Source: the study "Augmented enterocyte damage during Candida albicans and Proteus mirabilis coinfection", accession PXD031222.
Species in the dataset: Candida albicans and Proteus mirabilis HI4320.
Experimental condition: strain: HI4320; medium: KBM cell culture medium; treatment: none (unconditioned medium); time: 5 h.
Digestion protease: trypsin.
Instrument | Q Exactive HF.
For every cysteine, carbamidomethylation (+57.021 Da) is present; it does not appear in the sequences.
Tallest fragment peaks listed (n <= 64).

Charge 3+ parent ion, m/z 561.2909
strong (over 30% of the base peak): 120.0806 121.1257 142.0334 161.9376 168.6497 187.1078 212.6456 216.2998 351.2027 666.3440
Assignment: DVFVHFSAIVSEGFK (60%)
Measured neutral mass: 1680.851 Da
Matched peaks: a2 187.1078, y3 351.2027, imm(F) 120.0806, y6 666.3440